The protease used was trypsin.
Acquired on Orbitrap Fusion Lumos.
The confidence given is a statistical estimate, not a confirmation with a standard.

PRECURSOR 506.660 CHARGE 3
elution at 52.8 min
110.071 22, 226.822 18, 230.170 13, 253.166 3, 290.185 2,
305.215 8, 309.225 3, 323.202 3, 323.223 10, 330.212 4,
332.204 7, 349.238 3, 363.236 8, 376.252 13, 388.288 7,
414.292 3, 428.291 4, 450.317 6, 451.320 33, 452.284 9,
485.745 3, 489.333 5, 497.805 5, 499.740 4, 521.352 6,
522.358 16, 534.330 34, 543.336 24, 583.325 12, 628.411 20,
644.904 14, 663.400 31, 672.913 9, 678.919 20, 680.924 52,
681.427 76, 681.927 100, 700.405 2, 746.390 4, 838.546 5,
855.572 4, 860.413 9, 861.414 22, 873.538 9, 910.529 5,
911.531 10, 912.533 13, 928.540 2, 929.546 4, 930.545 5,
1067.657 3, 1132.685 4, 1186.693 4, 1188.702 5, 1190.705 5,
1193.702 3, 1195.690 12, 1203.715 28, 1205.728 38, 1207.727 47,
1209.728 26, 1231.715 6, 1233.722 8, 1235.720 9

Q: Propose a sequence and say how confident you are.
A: {"[TMTpro]-ALRPLPDK[TMTpro]": 0.98}

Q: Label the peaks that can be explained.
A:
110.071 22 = ?, 226.822 18 = ?, 230.170 13 = ?, 253.166 3 = ?, 290.185 2 = ?,
305.215 8 = intact tag, 309.225 3 = ?, 323.202 3 = y3-H2O^2, 323.223 10 = b3^2, 330.212 4 = ?,
332.204 7 = y3^2, 349.238 3 = ?, 363.236 8 = b4-NH3^2, 376.252 13 = b1, 388.288 7 = ?,
414.292 3 = ?, 428.291 4 = b5^2, 450.317 6 = ?, 451.320 33 = y1, 452.284 9 = ?,
485.745 3 = ?, 489.333 5 = b2, 497.805 5 = ?, 499.740 4 = ?, 521.352 6 = ?,
522.358 16 = ?, 534.330 34 = b7^2, 543.336 24 = ?, 583.325 12 = ?, 628.411 20 = b3-NH3,
644.904 14 = ?, 663.400 31 = y3, 672.913 9 = ?, 678.919 20 = ?, 680.924 52 = ?,
681.427 76 = ?, 681.927 100 = ?, 700.405 2 = ?, 746.390 4 = ?, 838.546 5 = b5-NH3,
855.572 4 = b5, 860.413 9 = ?, 861.414 22 = ?, 873.538 9 = y5, 910.529 5 = ?,
911.531 10 = ?, 912.533 13 = ?, 928.540 2 = ?, 929.546 4 = ?, 930.545 5 = ?,
1067.657 3 = b7, 1132.685 4 = ?, 1186.693 4 = ?, 1188.702 5 = ?, 1190.705 5 = ?,
1193.702 3 = ?, 1195.690 12 = ?, 1203.715 28 = ?, 1205.728 38 = ?, 1207.727 47 = ?,
1209.728 26 = ?, 1231.715 6 = ?, 1233.722 8 = ?, 1235.720 9 = ?

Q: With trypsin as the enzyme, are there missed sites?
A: Missed cleavages: none.

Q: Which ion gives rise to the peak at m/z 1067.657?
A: The peak at m/z 1067.657 is b7: the first 7 residues (ALRPLPD), charge 1+.

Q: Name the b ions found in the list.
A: b1, b2, b3, b5 and b7.

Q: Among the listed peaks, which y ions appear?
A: y1, y3 and y5.